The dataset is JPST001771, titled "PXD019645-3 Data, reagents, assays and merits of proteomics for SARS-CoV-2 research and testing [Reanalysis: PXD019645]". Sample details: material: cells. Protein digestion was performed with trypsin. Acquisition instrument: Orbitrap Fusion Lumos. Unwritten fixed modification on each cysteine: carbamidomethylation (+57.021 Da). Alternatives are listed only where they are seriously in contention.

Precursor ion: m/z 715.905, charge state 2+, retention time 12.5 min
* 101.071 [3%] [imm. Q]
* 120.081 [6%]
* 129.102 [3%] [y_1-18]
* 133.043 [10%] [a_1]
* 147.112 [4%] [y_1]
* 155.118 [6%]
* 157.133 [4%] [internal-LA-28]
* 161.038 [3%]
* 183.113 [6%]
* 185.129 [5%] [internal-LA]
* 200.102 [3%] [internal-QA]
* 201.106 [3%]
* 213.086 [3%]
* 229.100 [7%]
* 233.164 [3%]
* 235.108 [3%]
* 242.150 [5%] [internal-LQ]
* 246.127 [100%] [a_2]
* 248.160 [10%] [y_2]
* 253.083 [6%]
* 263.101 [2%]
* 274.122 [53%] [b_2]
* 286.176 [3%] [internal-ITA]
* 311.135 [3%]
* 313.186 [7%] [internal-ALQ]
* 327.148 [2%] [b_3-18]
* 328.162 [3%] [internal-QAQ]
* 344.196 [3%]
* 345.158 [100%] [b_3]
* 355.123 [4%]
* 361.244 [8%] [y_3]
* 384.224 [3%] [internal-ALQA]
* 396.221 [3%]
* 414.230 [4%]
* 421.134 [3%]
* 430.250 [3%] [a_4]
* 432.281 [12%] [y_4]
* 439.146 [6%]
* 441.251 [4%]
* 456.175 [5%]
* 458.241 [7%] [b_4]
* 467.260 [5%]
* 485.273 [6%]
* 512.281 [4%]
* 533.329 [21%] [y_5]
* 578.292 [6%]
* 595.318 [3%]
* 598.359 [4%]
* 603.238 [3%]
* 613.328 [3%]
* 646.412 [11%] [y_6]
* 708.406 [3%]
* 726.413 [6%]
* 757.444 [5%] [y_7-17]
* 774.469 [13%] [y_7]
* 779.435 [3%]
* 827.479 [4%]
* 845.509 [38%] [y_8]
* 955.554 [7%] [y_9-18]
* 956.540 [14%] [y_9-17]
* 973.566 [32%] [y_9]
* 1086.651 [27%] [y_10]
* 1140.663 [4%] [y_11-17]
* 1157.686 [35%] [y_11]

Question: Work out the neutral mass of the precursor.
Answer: 1429.795 Da; that is (m/z − 1.00728) times 2.

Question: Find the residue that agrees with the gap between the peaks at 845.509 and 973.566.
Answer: Between the peaks lies a gap of 128.057, matching glutamine (Q), for which the residue mass is 128.059.

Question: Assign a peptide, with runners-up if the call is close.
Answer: CLALQAQITALTK
Assignment confidence: secure

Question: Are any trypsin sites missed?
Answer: It has none.

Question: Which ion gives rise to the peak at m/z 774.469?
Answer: m/z 774.469 is y_7: the last 7 residues (QITALTK), charge 1+.